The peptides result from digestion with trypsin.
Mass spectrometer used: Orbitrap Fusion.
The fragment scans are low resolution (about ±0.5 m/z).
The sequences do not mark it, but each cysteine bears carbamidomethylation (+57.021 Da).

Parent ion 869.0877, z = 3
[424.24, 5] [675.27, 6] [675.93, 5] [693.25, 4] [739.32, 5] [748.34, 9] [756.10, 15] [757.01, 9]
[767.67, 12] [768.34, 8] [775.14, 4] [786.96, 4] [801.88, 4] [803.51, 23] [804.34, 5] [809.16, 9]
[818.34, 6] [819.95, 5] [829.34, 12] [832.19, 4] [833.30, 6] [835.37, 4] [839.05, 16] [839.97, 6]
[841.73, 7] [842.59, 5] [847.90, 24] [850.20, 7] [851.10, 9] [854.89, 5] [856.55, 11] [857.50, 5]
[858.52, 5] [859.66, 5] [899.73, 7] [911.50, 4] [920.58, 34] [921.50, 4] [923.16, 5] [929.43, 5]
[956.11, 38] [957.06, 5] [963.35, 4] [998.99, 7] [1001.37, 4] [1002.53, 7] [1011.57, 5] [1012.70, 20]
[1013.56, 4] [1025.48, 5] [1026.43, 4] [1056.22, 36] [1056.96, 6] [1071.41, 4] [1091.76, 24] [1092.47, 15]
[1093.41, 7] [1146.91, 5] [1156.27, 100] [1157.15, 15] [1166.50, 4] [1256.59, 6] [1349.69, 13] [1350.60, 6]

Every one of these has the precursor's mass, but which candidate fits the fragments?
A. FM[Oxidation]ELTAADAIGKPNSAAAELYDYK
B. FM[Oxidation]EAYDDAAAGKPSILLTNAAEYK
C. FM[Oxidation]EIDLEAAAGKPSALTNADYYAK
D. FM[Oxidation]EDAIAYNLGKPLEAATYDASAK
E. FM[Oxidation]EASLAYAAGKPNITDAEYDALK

Answer: E

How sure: confident
Fragment annotation: 424.24 is b3, 739.32 is y13²⁺, 748.34 is b7-H2O, 767.67 is y14²⁺, 803.51 is y15²⁺, 809.16 is y7, 839.05 is y16²⁺, 920.58 is y17²⁺, 929.43 is b8, 956.11 is y18²⁺, 998.99 is b19²⁺, 1012.70 is y19²⁺, 1025.48 is y9, 1026.43 is y9+i, 1056.22 is y20²⁺, 1071.41 is b10, 1091.76 is y21²⁺, 1156.27 is y22²⁺, 1256.59 is b12, 1349.69 is y12, 1350.60 is y12+i